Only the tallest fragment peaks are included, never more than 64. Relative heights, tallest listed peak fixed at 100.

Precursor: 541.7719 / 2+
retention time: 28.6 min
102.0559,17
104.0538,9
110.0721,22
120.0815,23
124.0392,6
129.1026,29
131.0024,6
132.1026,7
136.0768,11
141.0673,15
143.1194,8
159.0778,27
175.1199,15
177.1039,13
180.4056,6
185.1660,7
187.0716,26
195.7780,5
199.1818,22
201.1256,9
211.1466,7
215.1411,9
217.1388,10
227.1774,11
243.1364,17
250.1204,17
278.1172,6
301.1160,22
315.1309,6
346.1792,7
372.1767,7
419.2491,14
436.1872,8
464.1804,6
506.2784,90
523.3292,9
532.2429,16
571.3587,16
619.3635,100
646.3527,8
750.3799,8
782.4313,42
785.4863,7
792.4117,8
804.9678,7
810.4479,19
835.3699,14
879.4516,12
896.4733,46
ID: GENYLSIMR [0.99]
Chemical formula: C46H75N13O15S; Error: +6.1 ppm; Matched intensity: 58%; Bonds covered: 6 of 8; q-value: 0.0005; Precursor neutral mass: 1081.529 Da
Fragment assignments: 102.0559 (imm(E)); 104.0538 (imm(M)); 136.0768 (imm(Y)); 159.0778 (a2); 175.1199 (y1); 187.0716 (b2); 201.1256 (int(LS)); 250.1204 (int(NY-CO)); 278.1172 (int(NY)); 301.1160 (b3); 419.2491 (y3); 436.1872 (a4); 464.1804 (b4); 506.2784 (y4); 619.3635 (y5); 782.4313 (y6); 879.4516 (y7-NH3); 896.4733 (y7)

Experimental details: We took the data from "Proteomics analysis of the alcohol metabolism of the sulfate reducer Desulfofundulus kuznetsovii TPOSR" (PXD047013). Species sampled: Desulfofundulus sp. TPOSR. The sample: strain: TPOSR (DSM 110707); genome: GCF_011393055.1; material: cells; time: mid-exponential phase. Protease used: trypsin. Run on Orbitrap Exploris 480, fragmented with HCD.